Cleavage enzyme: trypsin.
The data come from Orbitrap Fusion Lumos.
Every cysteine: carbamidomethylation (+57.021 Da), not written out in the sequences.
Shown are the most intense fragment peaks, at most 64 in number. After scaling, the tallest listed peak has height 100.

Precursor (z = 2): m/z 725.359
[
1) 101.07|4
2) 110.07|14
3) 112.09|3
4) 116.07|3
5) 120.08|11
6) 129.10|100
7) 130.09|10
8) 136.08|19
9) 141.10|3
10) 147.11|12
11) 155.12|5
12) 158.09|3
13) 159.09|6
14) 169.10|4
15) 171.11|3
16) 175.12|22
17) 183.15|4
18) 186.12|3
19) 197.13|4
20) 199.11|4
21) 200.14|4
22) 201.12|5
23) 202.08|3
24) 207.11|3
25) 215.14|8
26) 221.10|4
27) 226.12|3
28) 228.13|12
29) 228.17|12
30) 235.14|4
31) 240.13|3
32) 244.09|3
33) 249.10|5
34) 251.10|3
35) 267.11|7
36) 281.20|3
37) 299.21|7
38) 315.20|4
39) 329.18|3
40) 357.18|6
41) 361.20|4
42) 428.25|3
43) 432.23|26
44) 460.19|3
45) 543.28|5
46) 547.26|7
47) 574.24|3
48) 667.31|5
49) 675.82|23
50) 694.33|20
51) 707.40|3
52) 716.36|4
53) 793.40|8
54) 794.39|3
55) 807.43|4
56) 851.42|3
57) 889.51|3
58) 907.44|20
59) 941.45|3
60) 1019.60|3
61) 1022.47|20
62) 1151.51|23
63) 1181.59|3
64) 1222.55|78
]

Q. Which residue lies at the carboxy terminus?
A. Arginine [R].

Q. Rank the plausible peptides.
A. VKAEDNVFDAWR - 99%

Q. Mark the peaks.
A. 175.12 is y1+; 361.20 is y2+; 432.23 is y3+; 547.26 is y4+; 694.33 is y5+; 793.40 is y6+; 907.44 is y7+; 1022.47 is y8+; 1151.51 is y9+; 1222.55 is y10+; 675.82 is y11++; 228.17 is b2+; 299.21 is b3+; 428.25 is b4+; 543.28 is b5+; 158.09 is y1-NH3+; 667.31 is y11-NH3++; 281.20 is b3-H2O+; 716.36 is precursor-H2O++; 200.14 is internal KA; 329.18 is internal KAE; 112.09 is immonium R-NH3; 120.08 is immonium F; 159.09 is immonium W

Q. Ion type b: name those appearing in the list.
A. b2, b3, b4 and b5.

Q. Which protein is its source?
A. Phosphatidic acid phosphatase type 2/haloperoxidase domain-containing protein (PIOMA14_I_1428, A0A0S3UKH7), residues 327 to 338 (other genes whose proteins hold it: 12).

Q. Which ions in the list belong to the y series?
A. y1, y2, y3, y4, y5, y6, y7, y8, y9, y10 and y11.